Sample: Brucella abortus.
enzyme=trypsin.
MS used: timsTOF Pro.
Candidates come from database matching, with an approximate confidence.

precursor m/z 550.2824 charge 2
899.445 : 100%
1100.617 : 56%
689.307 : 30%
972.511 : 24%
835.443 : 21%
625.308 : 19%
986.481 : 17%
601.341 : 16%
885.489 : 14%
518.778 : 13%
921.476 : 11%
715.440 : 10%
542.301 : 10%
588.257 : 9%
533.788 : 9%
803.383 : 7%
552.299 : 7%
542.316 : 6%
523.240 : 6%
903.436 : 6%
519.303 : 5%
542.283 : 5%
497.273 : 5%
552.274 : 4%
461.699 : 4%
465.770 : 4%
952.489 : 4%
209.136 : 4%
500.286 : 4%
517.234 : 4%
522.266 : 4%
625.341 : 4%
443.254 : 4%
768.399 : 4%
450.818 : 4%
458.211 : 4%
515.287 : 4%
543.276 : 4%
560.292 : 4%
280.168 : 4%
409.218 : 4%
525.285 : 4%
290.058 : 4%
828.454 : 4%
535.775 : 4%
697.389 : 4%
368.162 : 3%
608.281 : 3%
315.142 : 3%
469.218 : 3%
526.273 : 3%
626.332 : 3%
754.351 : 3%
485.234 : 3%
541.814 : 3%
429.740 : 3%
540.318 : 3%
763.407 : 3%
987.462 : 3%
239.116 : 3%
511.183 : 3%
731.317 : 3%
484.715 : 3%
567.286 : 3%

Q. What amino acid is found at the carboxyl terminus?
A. Arginine [R].

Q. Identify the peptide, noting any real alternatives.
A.
  LSPITHEM(ox)R (95%)

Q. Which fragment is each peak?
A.
mz,ion
899.445,y7
689.307,y5
835.443,y7-CH4SO
625.308,y5-CH4SO
986.481,y8
588.257,y4
280.168,b3-H2O
485.234,y8-NH3++

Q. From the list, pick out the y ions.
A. y4, y5, y7 and y8.

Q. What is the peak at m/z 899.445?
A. The identity of the m/z 899.445 peak is y7: the last 7 residues (PITHEMR), charge 1+.